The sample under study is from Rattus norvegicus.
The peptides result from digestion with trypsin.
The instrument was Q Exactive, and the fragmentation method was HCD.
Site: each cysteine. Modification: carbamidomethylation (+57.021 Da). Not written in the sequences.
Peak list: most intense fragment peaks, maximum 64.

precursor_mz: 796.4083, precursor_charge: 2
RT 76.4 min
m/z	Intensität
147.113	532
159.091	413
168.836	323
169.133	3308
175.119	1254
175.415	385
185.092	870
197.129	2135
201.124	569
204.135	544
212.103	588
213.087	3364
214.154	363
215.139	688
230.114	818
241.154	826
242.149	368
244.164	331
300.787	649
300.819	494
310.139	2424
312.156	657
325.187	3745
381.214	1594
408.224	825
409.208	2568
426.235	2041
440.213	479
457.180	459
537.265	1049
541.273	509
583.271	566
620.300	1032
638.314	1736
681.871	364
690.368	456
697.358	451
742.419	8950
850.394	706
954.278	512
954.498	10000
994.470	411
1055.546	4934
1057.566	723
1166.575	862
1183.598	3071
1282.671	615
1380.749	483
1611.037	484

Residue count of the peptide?
The peptide is 15 residues long.

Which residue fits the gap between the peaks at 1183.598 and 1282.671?
Here the gap is 99.073, a match for valine (V) with its residue mass of 99.068.

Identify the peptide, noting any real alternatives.
PDPVQTPDPASAQLR - very high

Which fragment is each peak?
int(PV-CO) (169.133), y1 (175.119), a2 (185.092), int(PV) (197.129), int(QT-H2O) (212.103), b2 (213.087), int(QL-CO) (214.154), int(QT) (230.114), int(QL) (242.149), b3 (310.139), int(DPV) (312.156), int(PVQ) (325.187), a4 (381.214), b4 (409.208), int(PVQT) (426.235), int(DPVQ) (440.213), b5 (537.265), b6-H2O (620.300), b6 (638.314), y13^2+ (690.368), y7 (742.419), b8 (850.394), y9 (954.498), y10 (1055.546), y11-NH3 (1166.575), y11 (1183.598), y12 (1282.671)